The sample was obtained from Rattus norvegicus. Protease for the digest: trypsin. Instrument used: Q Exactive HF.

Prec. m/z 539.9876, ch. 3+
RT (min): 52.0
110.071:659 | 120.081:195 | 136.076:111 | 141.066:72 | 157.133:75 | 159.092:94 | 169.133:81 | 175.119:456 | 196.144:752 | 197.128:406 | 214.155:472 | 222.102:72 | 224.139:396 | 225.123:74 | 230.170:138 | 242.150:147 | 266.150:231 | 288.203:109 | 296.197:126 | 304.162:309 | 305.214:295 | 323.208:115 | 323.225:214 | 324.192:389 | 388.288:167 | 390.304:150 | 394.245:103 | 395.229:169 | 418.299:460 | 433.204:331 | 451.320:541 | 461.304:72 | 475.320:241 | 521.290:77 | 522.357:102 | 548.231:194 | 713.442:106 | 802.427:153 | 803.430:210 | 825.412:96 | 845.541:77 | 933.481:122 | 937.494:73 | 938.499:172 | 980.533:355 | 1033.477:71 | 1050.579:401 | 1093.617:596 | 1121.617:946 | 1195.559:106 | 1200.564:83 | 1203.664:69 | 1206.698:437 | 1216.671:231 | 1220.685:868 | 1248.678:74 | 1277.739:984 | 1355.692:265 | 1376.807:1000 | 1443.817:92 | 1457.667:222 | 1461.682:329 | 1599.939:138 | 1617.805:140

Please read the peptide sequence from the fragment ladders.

A precursor at m/z 539.9876 with charge 3+ means a neutral mass of 1616.941 Da.

Take water plus a proton (19.018) as the start and read the y series from the C-terminus:
y1 175.119: +156.101 = R
y2 304.162: +129.043 = E
y3 433.204: +129.042 = E
y4 548.231: +115.027 = D
y5 980.533: +432.302 = K(+304.21)
y6 1093.617: +113.084 = L/I
y7 1206.698: +113.081 = L/I
y8 1277.739: +71.041 = A
y9 1376.807: +99.068 = V
The whole peptide (MH+) lies 241.14 above the last y ion, matching a gap that could be L/I + Q

So far the sequence reads [241.14 Da]VALLK(+304.21)DEER, with masses in place of the unread parts. Any L could be I.

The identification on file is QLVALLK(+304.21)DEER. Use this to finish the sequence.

QL weighs 241.143, for the gap of 241.14.
Total: 1616.942 Da calculated, 1616.941 Da from the precursor.

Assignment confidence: 0.99
Peak assignments: 1376.807 = y9, 1277.739 = y8, 1093.617 = y6, 214.155 = a2, 175.119 = y1, 1206.698 = y7, 224.139 = b2-H2O, 324.192 = b3-NH3, 980.533 = y5, 433.204 = y3, 304.162 = y2, 305.214 = intact tag, 548.231 = y4, 395.229 = b4-NH3, 242.150 = b2, 323.208 = b3-H2O, 394.245 = b4-H2O, 225.123 = b2-NH3